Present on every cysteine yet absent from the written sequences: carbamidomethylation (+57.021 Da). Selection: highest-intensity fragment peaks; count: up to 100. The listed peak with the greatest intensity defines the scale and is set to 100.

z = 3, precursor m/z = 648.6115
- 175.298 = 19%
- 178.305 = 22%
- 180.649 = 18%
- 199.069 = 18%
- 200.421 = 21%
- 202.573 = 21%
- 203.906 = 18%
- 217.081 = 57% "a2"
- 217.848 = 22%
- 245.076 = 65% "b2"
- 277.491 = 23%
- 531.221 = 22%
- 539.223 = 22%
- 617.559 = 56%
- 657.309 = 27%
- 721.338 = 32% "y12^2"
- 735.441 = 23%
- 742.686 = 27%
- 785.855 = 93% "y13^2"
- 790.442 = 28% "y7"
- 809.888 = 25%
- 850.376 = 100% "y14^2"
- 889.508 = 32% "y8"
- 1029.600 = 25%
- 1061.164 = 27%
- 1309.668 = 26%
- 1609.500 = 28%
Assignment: DEEEEM(ox)M(ox)EVSLDATKR [0.90]
Mass error: -0.5 ppm
Intensity explained: 45%
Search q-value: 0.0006
Protein match: Tenascin-R (TNR, Q92752)
Stretches of unproven order: D1-E2, E5-E8, S10-R16

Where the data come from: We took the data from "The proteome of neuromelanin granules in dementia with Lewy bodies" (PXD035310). Source species: Homo sapiens. Protein digestion was performed with trypsin. Acquired on Orbitrap Fusion Lumos with HCD.